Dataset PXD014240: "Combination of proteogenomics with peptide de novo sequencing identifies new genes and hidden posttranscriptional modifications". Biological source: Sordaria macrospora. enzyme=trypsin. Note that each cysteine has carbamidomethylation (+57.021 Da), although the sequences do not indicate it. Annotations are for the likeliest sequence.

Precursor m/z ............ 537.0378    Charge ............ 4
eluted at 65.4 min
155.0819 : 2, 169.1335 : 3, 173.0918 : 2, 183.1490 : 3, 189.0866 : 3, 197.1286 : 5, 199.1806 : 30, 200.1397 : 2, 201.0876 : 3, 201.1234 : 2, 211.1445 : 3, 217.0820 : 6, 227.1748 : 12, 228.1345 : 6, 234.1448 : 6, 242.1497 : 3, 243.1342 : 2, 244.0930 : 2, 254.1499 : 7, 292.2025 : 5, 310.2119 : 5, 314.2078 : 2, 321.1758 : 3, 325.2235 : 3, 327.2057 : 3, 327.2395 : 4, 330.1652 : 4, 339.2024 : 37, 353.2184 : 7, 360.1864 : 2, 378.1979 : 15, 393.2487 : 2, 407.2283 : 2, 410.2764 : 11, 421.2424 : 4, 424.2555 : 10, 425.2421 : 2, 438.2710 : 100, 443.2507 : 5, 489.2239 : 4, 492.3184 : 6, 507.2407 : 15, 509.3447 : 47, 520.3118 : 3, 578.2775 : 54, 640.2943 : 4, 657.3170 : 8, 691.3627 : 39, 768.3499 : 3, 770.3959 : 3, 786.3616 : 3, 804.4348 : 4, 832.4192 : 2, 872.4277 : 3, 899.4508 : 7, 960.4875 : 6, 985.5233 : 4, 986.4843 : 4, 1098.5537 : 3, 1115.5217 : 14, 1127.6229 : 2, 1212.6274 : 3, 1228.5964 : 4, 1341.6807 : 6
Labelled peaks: {"199.1806": "a2", "227.1748": "b2", "234.1448": "y2", "314.2078": "b3", "321.1758": "y3", "330.1652": "int(ISE)", "360.1864": "y4-H2O", "378.1979": "y4", "425.2421": "b4-H2O", "443.2507": "b4", "489.2239": "y5-H2O", "507.2407": "y5", "578.2775": "y6", "691.3627": "y7", "804.4348": "y8", "985.5233": "b9", "1341.6807": "b12"}
Peptide call: LISELEGKDLNELIAEGSSK
P(correct): 99%
Calculated monoisotopic mass: 2144.1212 Da
Bond coverage: 11 of 19
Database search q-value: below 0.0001
Organism: Sordaria macrospora
Measured neutral mass: 2144.122 Da